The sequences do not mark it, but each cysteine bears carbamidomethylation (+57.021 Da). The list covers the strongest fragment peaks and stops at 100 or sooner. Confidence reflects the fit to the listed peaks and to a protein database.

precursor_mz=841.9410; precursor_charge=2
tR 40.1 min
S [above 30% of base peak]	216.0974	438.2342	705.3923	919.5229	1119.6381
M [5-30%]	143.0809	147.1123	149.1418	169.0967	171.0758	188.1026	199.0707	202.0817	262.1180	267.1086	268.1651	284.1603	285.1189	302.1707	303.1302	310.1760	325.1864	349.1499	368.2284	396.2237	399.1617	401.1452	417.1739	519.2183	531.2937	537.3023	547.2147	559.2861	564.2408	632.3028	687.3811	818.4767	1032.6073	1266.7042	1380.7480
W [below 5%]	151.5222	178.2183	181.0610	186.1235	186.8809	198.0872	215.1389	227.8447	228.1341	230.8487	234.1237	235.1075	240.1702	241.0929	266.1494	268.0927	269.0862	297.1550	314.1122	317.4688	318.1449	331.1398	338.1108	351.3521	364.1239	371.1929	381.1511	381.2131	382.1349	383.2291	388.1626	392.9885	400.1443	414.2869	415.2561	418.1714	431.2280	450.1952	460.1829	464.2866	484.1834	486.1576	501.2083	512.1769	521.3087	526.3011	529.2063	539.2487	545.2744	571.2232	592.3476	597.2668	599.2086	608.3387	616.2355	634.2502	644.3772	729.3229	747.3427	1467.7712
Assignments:
147.1123,y1
310.1760,y2
381.2131,y3
438.2342,y4
537.3023,y5
608.3387,y6
705.3923,y7
818.4767,y8
919.5229,y9
1032.6073,y10
1119.6381,y11
1266.7042,y12
1380.7480,y13
1467.7712,y14
216.0974,b2
303.1302,b3
417.1739,b4
564.2408,b5
198.0872,b2-18
199.0707,b2-17
285.1189,b3-18
399.1617,b4-18
400.1443,b4-17
547.2147,b5-17
634.2502,b6-17
188.1026,a2
169.0967,int. PA
202.0817,int. SN
215.1389,int. IT
228.1341,int. AVG
234.1237,int. NF-28
235.1075,int. FS
262.1180,int. NF
268.1651,int. PAV
284.1603,int. SIT-18
302.1707,int. SIT
325.1864,int. PAVG
331.1398,int. SNF-18
349.1499,int. SNF
383.2291,int. TLPA
396.2237,int. PAVGA
415.2561,int. SITL
450.1952,int. TSNF
559.2861,int. PAVGAY
Interpretation: NTSNFSITLPAVGAYK [0.99]
PTMs: none; Calculated mass: 1681.8675 Da; Error: -0.1 ppm; Intensity explained: 75%; Backbone bonds with an ion: 14 of 15; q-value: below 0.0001

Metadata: The sample is from Flavobacterium johnsoniae UW101. Sample details: strain: UW101; extract: SDS-PAGE gel bands, trypsin digest. Proteins were proteolysed with trypsin. Instrument = Orbitrap Fusion Lumos.